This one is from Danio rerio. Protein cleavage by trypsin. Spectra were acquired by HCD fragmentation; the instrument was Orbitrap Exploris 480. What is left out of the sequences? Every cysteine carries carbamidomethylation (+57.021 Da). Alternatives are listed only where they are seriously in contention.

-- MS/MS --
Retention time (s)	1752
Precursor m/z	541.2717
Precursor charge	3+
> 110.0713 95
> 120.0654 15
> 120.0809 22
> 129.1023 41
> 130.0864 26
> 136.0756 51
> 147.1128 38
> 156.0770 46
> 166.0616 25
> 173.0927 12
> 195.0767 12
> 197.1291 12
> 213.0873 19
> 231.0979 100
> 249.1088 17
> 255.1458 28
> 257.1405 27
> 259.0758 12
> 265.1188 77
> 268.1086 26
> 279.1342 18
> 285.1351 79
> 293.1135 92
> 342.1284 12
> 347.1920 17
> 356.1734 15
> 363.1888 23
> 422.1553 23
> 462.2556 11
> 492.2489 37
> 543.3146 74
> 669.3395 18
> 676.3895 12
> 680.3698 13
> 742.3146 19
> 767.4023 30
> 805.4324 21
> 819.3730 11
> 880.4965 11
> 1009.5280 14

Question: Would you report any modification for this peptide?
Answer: Negative.

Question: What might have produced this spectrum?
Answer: FHAEQELSHPVAEK [99%]

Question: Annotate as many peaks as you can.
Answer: imm(H) at 110.0713, imm(F) at 120.0809, y1-H2O at 129.1023, y1-NH3 at 130.0864, y1 at 147.1128, a2 at 257.1405, b2 at 285.1351, y3 at 347.1920, b3 at 356.1734, y13+++ at 492.2489, y5 at 543.3146, y12++ at 669.3395, y6 at 680.3698, b6 at 742.3146, y7 at 767.4023, y8 at 880.4965, y9 at 1009.5280